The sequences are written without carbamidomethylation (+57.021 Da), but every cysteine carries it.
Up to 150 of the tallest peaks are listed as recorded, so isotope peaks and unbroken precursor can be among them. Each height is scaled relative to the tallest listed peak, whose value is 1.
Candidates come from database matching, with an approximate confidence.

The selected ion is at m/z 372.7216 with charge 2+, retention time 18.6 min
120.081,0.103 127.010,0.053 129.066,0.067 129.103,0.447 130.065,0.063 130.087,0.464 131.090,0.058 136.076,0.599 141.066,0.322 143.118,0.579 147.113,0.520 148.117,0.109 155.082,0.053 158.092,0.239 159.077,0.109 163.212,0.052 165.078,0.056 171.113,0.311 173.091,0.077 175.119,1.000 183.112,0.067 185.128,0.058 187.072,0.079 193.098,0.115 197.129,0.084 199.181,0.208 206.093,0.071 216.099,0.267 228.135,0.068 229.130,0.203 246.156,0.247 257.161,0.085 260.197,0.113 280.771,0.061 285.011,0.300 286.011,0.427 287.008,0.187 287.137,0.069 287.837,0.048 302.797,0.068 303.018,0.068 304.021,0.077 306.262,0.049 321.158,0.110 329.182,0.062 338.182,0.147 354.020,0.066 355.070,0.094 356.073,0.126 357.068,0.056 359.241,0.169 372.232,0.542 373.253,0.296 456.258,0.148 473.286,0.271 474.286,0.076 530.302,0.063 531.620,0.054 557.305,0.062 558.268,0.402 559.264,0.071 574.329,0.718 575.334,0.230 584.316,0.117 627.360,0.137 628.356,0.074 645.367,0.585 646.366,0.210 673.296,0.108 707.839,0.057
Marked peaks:
m/z 143.12: a2
m/z 158.09: y1-NH3
m/z 171.11: b2
m/z 175.12: y1
m/z 229.13: y2-NH3
m/z 246.16: y2
m/z 287.14: internal-ATN
m/z 329.18: internal-TNI
m/z 359.24: y3
m/z 456.26: y4-NH3
m/z 473.29: y4
m/z 474.29: y4 iso1
m/z 557.31: y5-NH3
m/z 574.33: y5
m/z 575.33: y5 iso1
m/z 627.36: y6-H2O
m/z 645.37: y6
m/z 646.37: y6 iso1
Likeliest peptide: VATNIAR, probability 99%
Chemical formula: C31H57N11O10
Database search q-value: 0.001
Protein match: ATP-dependent zinc metalloprotease FtsH (ftsH, B4F2B3)
Protein positions: 495-501
Residues the ladder does not order: none

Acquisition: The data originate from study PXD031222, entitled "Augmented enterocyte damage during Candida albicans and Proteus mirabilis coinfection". The study covers Candida albicans and Proteus mirabilis HI4320. Sample conditions: strain: HI4320; medium: KBM cell culture medium; treatment: none (unconditioned medium); time: 5 h. The sample was digested using trypsin. The peptides were measured on Q Exactive HF.